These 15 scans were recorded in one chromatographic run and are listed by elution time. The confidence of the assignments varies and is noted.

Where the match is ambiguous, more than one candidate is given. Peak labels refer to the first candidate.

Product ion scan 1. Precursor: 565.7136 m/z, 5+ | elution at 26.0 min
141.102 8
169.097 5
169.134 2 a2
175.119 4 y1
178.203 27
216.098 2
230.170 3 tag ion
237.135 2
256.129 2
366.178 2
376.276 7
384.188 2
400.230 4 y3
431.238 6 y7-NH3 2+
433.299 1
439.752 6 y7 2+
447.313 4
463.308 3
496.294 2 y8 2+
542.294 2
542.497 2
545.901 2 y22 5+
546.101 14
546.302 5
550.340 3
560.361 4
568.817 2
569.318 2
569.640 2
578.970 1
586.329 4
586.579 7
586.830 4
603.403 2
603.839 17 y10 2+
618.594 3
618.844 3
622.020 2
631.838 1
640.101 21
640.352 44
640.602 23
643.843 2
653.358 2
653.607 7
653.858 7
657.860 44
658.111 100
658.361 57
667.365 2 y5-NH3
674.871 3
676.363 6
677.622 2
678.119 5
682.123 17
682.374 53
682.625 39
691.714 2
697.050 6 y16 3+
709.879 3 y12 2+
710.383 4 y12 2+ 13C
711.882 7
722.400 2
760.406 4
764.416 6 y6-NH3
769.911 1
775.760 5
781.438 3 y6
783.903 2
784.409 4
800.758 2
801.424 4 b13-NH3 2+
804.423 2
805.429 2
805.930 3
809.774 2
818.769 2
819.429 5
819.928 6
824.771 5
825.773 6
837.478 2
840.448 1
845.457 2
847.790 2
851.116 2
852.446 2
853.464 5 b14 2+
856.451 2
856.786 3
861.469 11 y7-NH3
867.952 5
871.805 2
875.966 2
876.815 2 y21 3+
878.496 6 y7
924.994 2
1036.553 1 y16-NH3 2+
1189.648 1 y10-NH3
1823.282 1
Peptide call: VPASQPRPESK(+229.16)PDSQIPPQRPQR, 90%

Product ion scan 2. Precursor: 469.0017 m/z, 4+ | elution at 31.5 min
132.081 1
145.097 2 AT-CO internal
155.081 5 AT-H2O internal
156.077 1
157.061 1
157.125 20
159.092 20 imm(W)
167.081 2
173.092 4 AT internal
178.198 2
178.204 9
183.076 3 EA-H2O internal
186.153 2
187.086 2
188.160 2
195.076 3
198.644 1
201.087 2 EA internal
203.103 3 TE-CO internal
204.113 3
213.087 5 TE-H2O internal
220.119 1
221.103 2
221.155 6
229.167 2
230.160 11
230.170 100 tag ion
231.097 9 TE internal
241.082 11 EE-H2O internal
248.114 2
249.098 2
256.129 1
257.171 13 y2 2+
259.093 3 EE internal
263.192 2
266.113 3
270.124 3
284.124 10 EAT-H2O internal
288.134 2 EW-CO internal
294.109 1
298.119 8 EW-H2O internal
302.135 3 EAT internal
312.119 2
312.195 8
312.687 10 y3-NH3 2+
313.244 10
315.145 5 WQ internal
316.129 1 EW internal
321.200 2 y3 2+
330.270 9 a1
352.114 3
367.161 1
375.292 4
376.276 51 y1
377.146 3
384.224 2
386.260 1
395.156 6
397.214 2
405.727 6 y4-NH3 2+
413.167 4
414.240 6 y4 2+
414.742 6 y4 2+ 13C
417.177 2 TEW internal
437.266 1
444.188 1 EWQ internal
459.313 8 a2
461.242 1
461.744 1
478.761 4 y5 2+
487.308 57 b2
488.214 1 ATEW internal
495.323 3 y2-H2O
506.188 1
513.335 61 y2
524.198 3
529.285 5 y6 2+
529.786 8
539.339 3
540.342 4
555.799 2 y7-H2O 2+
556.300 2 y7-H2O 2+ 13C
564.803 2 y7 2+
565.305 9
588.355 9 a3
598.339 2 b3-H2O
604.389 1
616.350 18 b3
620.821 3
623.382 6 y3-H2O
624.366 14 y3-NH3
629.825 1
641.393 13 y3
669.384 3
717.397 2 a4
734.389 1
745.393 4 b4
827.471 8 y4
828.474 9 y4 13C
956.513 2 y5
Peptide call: K(+229.16)EEEATEWQHK(+229.16), 99%

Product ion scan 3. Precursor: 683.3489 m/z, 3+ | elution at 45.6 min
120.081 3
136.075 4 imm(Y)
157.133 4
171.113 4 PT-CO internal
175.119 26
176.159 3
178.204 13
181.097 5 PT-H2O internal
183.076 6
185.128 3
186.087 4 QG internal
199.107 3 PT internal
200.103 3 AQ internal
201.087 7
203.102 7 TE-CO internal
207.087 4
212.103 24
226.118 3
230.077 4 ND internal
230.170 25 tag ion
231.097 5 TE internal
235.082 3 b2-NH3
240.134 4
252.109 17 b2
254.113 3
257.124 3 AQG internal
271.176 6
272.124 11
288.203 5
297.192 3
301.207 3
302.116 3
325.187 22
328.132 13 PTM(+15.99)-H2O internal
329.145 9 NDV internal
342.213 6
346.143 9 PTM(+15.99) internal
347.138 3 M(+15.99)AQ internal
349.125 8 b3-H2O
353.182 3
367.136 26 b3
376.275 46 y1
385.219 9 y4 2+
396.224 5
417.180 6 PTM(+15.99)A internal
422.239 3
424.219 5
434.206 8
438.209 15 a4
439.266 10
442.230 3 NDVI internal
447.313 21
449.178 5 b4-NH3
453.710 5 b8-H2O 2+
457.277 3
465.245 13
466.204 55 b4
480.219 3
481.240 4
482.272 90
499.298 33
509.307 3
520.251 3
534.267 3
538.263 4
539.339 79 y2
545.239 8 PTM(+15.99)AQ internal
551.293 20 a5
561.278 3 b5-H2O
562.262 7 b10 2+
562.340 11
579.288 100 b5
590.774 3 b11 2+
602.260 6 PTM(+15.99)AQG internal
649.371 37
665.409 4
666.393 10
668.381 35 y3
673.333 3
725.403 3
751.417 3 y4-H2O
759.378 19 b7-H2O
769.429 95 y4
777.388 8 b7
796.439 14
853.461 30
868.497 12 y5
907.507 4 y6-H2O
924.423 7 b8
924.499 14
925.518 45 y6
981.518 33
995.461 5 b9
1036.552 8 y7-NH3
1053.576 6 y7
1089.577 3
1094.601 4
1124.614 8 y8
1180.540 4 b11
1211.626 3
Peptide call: HNDVIPTM(+15.99)AQGVTEYK(+229.16), 99%

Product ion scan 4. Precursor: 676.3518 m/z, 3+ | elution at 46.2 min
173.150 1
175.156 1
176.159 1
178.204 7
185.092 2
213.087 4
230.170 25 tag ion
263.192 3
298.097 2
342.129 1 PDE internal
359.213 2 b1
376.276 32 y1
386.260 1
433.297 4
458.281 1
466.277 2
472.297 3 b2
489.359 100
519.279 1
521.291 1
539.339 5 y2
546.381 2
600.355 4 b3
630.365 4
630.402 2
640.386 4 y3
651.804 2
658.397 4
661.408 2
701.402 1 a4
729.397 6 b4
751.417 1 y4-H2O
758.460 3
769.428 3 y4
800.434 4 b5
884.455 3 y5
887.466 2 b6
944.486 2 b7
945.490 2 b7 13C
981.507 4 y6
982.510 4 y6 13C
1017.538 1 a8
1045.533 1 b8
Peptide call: (+229.16)-ELQEASGTPDETYK(+229.16) via the M+1 peak, 99%

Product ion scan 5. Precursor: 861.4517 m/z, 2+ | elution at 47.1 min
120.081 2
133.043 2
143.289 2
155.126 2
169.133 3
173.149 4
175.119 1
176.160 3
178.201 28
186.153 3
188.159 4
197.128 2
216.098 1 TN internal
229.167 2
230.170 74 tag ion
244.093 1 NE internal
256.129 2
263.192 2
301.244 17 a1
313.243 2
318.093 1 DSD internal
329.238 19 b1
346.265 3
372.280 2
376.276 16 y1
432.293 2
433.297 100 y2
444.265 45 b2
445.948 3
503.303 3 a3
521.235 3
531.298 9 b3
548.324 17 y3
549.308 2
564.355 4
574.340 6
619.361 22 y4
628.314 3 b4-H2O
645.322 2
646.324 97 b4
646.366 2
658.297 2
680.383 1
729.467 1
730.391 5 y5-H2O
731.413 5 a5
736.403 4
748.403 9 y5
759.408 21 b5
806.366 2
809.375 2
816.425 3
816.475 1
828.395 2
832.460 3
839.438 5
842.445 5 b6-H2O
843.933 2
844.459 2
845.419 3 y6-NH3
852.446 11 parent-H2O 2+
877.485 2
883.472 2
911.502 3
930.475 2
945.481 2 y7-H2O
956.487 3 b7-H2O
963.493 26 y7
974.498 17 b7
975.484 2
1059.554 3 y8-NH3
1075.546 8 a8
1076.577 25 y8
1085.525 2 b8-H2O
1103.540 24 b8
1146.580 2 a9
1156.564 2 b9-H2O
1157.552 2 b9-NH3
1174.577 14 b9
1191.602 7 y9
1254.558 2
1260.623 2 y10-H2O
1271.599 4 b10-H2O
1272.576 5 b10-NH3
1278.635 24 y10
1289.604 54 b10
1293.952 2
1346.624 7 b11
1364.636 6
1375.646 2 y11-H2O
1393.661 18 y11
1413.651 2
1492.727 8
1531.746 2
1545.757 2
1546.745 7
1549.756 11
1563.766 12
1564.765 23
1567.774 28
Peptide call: (+229.16)-VDSDITNEADGK(+229.16), 99%

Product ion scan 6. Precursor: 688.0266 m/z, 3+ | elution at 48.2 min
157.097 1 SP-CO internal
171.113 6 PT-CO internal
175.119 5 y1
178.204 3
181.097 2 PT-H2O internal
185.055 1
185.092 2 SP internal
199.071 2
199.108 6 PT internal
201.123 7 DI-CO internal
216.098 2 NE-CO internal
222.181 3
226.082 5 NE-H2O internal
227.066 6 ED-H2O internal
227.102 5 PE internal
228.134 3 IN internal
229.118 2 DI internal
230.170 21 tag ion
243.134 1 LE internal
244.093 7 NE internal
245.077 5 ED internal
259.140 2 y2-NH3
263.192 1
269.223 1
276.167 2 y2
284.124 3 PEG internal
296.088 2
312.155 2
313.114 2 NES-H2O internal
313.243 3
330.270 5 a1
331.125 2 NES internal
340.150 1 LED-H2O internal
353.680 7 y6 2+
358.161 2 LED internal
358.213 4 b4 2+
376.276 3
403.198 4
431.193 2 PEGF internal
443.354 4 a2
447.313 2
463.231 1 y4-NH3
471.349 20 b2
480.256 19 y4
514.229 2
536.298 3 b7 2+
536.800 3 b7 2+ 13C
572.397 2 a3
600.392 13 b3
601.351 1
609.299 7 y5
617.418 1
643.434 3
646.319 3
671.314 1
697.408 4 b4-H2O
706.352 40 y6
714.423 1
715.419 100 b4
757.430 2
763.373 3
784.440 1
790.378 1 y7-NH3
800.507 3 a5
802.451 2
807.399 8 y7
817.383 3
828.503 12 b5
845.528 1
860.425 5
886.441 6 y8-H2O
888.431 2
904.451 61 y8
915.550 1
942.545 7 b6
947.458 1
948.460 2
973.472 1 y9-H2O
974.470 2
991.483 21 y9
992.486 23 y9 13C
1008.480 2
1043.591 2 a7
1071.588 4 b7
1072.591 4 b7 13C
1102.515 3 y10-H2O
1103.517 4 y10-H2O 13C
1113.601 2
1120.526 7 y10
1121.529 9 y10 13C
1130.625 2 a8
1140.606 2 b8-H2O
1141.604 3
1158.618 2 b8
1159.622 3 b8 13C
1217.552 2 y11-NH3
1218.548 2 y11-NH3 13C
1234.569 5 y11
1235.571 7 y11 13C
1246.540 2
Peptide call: K(+229.16)LEDINESPTPEGFTR, 98%

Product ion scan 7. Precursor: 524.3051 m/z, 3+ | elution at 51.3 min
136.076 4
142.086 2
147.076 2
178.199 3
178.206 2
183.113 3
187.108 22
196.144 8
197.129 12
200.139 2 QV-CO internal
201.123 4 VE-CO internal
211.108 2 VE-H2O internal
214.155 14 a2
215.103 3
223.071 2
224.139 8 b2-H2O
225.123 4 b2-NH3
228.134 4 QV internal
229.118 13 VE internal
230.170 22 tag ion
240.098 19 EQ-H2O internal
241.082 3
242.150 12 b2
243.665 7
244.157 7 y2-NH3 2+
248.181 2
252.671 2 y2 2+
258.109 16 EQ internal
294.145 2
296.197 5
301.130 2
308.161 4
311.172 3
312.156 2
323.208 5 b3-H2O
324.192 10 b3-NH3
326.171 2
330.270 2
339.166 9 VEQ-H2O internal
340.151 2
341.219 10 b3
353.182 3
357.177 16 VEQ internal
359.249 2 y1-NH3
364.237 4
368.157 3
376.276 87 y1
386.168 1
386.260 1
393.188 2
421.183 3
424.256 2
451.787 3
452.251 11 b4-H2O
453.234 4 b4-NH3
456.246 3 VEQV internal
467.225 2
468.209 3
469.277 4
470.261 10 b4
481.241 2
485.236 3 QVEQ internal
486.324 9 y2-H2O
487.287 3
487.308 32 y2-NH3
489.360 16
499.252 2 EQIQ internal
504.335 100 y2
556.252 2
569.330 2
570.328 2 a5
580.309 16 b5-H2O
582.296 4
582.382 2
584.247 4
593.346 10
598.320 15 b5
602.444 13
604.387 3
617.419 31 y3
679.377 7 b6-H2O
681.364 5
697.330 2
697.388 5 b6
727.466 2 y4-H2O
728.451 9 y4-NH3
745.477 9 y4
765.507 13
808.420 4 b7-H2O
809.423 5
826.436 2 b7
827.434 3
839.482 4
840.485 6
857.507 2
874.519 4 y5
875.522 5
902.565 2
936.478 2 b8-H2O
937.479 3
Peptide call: QLVEQVEQIQK(+229.16), 99%

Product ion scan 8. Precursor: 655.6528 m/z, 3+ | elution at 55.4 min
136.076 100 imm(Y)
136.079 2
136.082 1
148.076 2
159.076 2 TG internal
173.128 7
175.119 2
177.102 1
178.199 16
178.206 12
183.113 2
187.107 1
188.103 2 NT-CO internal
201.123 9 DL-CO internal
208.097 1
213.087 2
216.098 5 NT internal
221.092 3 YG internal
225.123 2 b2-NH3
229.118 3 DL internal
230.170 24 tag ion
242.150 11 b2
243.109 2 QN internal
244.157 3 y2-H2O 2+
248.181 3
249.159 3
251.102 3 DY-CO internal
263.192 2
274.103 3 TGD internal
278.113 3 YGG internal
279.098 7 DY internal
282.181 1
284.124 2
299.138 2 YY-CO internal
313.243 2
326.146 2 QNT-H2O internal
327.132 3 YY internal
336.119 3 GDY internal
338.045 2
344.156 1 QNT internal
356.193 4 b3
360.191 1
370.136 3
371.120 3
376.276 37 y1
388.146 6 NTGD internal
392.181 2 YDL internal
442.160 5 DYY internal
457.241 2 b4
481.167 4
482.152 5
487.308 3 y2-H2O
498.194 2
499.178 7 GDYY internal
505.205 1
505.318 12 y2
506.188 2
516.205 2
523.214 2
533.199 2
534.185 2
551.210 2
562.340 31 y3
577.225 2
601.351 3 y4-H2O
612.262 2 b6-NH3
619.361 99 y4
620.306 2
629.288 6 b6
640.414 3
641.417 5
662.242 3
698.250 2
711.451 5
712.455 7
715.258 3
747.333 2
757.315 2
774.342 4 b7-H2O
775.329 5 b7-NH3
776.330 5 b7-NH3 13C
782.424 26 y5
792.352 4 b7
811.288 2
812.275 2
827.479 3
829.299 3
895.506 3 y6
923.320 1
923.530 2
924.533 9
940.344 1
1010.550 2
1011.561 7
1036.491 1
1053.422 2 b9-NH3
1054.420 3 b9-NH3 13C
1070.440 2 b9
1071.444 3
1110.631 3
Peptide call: IQNTGDYYDLYGGEK(+229.16), 99%

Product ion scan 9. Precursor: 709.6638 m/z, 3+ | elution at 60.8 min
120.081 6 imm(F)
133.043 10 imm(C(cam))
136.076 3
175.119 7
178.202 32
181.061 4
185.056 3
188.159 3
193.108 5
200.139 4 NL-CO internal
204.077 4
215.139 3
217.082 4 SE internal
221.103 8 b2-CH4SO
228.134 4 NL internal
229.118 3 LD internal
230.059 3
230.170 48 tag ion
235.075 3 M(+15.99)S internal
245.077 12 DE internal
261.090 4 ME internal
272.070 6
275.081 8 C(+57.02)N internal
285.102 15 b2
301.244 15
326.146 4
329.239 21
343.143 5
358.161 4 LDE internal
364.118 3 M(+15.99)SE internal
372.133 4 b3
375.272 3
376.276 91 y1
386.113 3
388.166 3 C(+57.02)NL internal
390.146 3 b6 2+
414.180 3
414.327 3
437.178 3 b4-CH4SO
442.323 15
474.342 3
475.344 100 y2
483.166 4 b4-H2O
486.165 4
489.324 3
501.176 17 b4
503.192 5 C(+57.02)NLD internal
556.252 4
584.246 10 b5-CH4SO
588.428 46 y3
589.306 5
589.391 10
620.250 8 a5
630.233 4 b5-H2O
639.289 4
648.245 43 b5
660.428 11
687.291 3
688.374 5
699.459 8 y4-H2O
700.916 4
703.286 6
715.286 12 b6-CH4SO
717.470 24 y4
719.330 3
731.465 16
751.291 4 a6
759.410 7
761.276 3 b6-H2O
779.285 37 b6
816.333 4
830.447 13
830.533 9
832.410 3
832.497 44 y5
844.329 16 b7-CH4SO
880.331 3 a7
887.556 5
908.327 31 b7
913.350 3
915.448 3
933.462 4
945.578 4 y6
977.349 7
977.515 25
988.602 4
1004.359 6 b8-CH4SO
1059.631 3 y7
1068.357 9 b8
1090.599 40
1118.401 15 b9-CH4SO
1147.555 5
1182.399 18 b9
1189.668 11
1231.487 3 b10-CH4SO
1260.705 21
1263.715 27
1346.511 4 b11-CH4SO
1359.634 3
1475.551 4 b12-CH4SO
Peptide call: HM(+15.99)SEFMEC(+57.02)NLDELVK(+229.16), 95%

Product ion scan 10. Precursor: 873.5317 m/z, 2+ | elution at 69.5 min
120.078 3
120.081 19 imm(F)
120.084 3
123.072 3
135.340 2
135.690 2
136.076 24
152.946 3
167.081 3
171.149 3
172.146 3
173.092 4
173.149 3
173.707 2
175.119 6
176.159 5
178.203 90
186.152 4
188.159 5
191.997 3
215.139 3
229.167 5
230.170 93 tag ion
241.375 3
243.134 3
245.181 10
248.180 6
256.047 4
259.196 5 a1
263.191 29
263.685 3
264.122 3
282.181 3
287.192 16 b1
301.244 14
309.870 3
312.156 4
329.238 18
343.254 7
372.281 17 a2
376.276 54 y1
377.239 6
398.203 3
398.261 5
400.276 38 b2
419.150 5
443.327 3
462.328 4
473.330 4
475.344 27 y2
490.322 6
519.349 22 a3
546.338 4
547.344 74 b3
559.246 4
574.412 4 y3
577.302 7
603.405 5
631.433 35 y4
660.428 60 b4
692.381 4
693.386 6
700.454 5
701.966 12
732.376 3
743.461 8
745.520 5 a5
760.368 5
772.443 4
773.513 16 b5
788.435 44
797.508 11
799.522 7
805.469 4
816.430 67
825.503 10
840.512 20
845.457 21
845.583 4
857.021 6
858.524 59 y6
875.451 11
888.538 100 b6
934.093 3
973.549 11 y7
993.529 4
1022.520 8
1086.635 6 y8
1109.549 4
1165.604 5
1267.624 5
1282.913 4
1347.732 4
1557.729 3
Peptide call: (+229.16)-GLFIIDP(+15.99)NGVVK(+229.16), 70%; else other, 30%

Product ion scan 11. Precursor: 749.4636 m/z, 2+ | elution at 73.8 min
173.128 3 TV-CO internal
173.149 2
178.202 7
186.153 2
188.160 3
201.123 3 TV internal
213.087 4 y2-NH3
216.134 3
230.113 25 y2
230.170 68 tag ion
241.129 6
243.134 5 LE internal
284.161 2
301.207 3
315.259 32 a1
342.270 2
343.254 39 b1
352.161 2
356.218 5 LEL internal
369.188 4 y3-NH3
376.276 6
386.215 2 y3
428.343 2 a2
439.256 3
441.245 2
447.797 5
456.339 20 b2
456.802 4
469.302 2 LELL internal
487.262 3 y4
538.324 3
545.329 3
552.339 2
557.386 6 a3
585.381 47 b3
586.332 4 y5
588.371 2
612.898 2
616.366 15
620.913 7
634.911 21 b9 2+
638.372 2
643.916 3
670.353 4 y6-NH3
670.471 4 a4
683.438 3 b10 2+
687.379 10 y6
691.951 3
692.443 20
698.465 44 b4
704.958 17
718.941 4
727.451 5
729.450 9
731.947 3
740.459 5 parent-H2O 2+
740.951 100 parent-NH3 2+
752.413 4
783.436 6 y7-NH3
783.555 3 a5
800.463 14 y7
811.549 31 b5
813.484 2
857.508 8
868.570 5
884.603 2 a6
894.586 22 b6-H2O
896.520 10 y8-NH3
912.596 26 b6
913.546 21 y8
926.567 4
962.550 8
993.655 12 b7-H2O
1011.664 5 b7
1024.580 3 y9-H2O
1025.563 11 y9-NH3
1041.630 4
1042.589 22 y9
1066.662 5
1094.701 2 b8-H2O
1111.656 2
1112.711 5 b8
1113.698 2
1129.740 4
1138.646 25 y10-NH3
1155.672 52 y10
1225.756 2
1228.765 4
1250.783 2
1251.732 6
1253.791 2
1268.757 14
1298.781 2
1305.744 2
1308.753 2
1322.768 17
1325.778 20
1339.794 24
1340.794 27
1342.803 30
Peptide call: (+229.16)-ILELLTVTRPN, 99%

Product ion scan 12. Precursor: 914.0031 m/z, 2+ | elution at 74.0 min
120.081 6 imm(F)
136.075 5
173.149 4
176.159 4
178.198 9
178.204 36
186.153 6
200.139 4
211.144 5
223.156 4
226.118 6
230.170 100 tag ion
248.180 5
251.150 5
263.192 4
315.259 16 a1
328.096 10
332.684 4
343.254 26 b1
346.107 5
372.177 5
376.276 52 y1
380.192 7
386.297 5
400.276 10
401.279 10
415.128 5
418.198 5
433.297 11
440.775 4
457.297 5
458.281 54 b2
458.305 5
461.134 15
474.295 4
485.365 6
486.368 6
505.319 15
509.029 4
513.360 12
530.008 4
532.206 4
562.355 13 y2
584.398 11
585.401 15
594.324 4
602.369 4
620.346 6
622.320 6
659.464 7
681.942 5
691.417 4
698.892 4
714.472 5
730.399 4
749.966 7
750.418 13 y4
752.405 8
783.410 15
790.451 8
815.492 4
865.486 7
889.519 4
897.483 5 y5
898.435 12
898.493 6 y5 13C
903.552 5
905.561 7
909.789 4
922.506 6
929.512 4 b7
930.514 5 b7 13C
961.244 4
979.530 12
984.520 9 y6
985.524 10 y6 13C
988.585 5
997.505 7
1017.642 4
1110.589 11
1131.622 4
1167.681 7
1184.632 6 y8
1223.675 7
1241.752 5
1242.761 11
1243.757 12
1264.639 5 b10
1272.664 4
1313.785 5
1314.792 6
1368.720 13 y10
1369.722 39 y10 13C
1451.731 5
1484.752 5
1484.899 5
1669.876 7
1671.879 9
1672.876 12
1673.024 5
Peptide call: (+229.16)-IDPSSLSFGMWK(+229.16) via the M+1 peak, 99%

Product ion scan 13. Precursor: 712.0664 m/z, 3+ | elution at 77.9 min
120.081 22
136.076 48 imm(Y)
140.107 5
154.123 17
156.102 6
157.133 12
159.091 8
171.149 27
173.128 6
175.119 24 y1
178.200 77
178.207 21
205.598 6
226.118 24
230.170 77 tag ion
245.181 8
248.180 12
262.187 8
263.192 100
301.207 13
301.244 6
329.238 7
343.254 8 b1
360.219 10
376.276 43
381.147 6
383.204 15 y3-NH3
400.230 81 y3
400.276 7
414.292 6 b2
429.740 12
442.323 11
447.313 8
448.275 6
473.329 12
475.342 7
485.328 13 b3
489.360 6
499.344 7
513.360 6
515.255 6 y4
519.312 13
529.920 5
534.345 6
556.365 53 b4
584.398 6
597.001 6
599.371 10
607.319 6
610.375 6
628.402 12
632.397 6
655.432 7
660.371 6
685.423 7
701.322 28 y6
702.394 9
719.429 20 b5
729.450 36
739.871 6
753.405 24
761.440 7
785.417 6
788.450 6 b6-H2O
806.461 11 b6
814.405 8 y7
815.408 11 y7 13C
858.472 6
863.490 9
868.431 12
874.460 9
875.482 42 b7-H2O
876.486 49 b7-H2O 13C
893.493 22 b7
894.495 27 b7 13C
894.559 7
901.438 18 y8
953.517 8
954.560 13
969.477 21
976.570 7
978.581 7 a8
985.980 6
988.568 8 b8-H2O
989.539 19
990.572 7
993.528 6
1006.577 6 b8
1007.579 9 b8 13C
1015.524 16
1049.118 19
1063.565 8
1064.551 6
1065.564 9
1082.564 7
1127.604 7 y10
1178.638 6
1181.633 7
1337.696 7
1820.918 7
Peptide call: (+229.16)-LAAAYSSILLSLGEDPQR via the M+1 peak, 99%

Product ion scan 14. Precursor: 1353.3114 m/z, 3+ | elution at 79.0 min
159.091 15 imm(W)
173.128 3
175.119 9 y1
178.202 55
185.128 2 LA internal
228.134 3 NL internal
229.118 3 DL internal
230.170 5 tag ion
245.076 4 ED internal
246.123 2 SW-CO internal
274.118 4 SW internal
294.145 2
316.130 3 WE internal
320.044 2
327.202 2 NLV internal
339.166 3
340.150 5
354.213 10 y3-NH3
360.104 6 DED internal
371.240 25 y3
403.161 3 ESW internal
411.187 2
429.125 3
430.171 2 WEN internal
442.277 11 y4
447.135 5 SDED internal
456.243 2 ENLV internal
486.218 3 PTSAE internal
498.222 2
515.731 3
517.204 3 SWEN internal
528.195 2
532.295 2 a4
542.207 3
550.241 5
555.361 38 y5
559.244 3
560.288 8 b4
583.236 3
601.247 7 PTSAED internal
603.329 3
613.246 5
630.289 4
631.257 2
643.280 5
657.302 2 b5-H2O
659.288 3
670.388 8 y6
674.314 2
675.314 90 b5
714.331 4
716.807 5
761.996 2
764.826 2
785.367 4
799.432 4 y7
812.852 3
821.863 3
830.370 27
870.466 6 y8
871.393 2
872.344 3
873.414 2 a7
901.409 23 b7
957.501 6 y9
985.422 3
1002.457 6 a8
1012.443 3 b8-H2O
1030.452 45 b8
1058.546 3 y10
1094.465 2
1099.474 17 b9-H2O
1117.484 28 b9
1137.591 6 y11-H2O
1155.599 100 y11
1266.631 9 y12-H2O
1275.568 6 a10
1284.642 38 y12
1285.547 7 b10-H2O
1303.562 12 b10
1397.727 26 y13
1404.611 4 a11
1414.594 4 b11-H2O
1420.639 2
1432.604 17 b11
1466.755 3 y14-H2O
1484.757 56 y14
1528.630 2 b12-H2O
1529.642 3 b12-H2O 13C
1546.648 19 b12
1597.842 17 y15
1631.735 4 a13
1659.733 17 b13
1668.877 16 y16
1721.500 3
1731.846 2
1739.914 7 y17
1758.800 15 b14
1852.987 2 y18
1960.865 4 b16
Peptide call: (+229.16)-GGSEDPEESWENLVSDEDLAALSLEPTSAEDLAPVR via the M+1 peak, 99%

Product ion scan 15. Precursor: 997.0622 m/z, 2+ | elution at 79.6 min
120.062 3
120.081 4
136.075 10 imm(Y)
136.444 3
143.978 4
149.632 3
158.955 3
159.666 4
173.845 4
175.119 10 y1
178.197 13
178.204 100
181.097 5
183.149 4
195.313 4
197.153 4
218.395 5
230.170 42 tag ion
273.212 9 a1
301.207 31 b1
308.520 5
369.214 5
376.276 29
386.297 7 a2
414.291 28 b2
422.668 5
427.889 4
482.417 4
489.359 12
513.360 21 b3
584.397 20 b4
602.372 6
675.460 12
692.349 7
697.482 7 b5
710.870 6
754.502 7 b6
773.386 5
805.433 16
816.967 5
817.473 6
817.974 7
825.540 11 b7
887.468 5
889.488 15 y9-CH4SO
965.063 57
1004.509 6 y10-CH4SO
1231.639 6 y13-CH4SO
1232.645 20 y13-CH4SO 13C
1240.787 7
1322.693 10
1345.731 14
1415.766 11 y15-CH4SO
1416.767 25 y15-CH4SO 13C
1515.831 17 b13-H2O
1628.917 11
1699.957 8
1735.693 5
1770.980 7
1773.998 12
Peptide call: (+229.16)-ALVALGAVDM(+15.99)ALYAVGGR via the M+1 peak, 85%; else other, 15%

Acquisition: The sample was taken from Mus musculus. Recorded for this sample: run type: fraction series; material: liver; genotype: Hlcs floxed; time: 24 h fasted; tmt mix: eGFP-injected control and iCre-injected Hlcs liver knockout; fraction: 24. The protease here was trypsin. The measurements used Orbitrap Fusion Lumos as the mass spectrometer and HCD for fragmentation.